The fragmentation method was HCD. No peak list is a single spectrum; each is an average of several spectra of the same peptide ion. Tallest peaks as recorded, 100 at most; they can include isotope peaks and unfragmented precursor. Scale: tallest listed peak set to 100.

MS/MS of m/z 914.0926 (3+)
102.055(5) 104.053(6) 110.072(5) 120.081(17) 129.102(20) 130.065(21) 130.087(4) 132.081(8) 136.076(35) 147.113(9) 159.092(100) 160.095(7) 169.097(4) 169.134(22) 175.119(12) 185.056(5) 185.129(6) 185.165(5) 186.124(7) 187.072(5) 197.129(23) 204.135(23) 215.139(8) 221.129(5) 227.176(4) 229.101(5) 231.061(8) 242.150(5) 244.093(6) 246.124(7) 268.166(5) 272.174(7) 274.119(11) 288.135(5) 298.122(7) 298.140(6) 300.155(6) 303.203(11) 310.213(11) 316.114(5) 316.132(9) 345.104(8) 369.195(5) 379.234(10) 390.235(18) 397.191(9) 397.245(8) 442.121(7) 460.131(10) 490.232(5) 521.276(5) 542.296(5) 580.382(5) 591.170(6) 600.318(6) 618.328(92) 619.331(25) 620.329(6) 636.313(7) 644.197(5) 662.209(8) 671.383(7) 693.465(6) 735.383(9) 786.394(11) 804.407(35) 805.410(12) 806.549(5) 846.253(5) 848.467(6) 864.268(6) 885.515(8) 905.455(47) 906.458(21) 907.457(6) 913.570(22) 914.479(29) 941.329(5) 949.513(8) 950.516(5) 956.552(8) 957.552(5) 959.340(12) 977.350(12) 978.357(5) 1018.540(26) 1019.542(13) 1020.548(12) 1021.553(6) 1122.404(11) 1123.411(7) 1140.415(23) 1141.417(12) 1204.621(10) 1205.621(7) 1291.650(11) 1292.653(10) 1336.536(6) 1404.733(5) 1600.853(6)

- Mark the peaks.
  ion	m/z
y1 +K	147.113
y2 +G	204.135
y3 +V	303.203
y4 +S	390.235
y5 +M	521.276
y6 +P	618.328
y7 +W	804.407
y8 +T	905.455
y9 +L	1018.540
y10 +W	1204.621
y11 +S	1291.650
y12 +L	1404.733
y14 +PV	1600.853
b2 +DD	231.061
b4 +GG	345.104
b5 +D	460.131
b6 +M	591.170
b7 +A	662.209
b9 +DS	864.268
b10 +L	977.350
b11 +Y	1140.415
b13 +PV	1336.536
y1-H2O	129.102
y1-NH3	130.087
y2-H2O	186.124
y6-H2O	600.318
y7-H2O	786.394
b5-H2O	442.121
b7-H2O	644.197
b9-H2O	846.253
b10-H2O	959.340
b11-H2O	1122.404
int PV-CO	169.134
int AD	187.072
int PV	197.129
int LT	215.139
int PM	229.101
int SW-CO	246.124
int SW	274.119
int TW	288.135
int PMS-H2O	298.122
int PVL	310.213
int PMS	316.132
int PVLS	397.245
M immonium	104.053
Y immonium	136.076
W immonium	159.092
W immonium isotope	160.095
y6 isotope	619.331
y6 2nd isotope	620.329
y7 isotope	805.410
y8 isotope	906.458
y8 2nd isotope	907.457
b10 isotope	978.357
y9 isotope	1019.542
y9 2nd isotope	1020.548
y9 3rd isotope	1021.553
b11-H2O isotope	1123.411
b11 isotope	1141.417
y10 isotope	1205.621
y11 isotope	1292.653

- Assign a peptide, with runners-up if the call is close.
  DDGGDMADSLYPVLSWLTWPMSVGK
Est. probability: 0.99